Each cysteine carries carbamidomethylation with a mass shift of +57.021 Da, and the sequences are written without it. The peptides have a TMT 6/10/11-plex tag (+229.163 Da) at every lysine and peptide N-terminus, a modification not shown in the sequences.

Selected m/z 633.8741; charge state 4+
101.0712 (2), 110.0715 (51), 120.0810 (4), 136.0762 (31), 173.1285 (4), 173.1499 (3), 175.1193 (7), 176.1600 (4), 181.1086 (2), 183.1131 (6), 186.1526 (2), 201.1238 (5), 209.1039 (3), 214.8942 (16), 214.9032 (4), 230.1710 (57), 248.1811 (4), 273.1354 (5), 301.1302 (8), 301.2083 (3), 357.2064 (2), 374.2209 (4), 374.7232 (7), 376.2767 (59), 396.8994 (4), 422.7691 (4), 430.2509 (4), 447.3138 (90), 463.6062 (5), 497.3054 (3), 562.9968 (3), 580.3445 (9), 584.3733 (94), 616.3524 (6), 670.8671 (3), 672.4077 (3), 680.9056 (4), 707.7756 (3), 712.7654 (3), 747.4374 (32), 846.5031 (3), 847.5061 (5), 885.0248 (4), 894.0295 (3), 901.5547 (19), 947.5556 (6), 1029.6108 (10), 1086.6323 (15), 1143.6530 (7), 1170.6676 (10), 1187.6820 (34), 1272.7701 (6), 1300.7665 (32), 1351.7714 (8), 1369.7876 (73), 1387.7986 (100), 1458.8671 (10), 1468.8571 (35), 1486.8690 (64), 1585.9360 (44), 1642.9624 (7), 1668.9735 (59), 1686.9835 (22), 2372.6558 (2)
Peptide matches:
* AEGKGQGTLSVVTVYHAK | 99%
Modified residues: only the fixed ones; Formula: C105[13C]12H193N26[15N]3O32; Calculated mass: 2531.4680 Da; Share of listed intensity explained: 88%; Cleavages seen: 16 of 17; Protein match: Complement C3 (C3, Q2UVX4); Residues: 1333-1350; Organism: Bos taurus; Measured neutral mass: 2531.467 Da; Order not shown by the fragments: G3-K4
Peak identities: 1387.7986 b10, 584.3733 y3, 447.3138 y2, 1369.7876 b10-H2O, 1486.8690 b11, 376.2767 y1, 1668.9735 b13-H2O, 230.1710 cleaved tag, 110.0715 H immonium, 1585.9360 b12, 1468.8571 b11-H2O, 1187.6820 b8, 747.4374 y4, 1300.7665 b9, 136.0762 Y immonium, 1686.9835 b13, 901.5547 b5, 1086.6323 b7, 1029.6108 b6, 1458.8671 a11, 301.1302 internal YH, 1272.7701 a9, 947.5556 y6, 183.1131 internal LS-H2O, 273.1354 internal YH-CO, 201.1238 internal LS, 173.1285 internal LS-CO, 422.7691 b4++, 430.2509 b2, 885.0248 b14-NH3++, 374.2209 y4++, 301.2083 b1, 209.1039 internal HA, 846.5031 y5, 101.0712 Q immonium, 181.1086 internal HA-CO

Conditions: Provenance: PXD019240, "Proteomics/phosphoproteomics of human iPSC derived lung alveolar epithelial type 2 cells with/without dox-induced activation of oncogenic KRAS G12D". Material from Homo sapiens was analysed. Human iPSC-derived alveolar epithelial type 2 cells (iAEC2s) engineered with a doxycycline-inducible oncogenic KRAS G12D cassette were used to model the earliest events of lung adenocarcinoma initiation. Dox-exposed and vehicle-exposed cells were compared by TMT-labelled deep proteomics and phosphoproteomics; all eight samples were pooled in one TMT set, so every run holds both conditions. Experimental condition: strain: iPSC line with NKX2-1 GFP and SFTPC tdTomato reporters; material: iPSC-derived alveolar epithelial type 2 cells; genotype: doxycycline-inducible KRAS G12D in AAVS1; extract: whole proteome; tmt mix: doxycycline vs vehicle. Digestion protease: trypsin. Analysis was carried out on Q Exactive HF-X. Note that fragments of known charge are reported as if singly charged.